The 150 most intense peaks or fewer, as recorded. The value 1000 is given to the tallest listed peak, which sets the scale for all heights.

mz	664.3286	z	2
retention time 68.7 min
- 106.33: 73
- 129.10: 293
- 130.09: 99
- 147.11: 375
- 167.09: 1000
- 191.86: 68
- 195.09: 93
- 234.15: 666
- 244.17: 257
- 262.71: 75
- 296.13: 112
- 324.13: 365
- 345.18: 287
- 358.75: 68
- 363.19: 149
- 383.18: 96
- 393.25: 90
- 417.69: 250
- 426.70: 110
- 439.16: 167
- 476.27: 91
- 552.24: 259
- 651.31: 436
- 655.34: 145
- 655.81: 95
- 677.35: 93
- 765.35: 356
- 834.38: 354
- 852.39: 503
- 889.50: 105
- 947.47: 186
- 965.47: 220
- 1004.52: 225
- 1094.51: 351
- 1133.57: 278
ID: H(+57.02)EDLVNSIESK
Confidence in the match: 0.80
Runners-up: (+57.02)-HEDLVNSIESK (0.05)
Source protein: Cytochrome b-c1 complex subunit 1, mitochondrial (COR1, P07256) | Location: 216-226 | Protein's organism: Saccharomyces cerevisiae | Observed mass: 1326.643 Da
Explained peaks, assuming the first: 147.11 is y1, 234.15 is y2, 363.19 is y3, 476.27 is y4, 677.35 is y6, 889.50 is y8, 1004.52 is y9, 1133.57 is y10, 324.13 is b2, 439.16 is b3, 552.24 is b4, 651.31 is b5, 765.35 is b6, 383.18 is b6++, 852.39 is b7, 426.70 is b7++, 965.47 is b8, 1094.51 is b9, 129.10 is y1-H2O, 130.09 is y1-NH3, 345.18 is y3-H2O, 834.38 is b7-H2O, 417.69 is b7-H2O++, 947.47 is b8-H2O, 167.09 is a1, 296.13 is a2, 655.34 is precursor-H2O++, 655.81 is precursor-NH3++

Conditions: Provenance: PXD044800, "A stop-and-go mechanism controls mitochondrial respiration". The sample comes from Saccharomyces cerevisiae. Mitochondria solubilised in digitonin for blue-native PAGE slices, or in Laemmli buffer for SDS-PAGE sections; in-gel tryptic digestion; nano-LC C18 reversed phase; Orbitrap Exploris 480, positive mode, data-dependent HCD MS/MS, label-free. The sample: material: mitochondria. Proteolysis: trypsin. Which instrument? Orbitrap Exploris 480.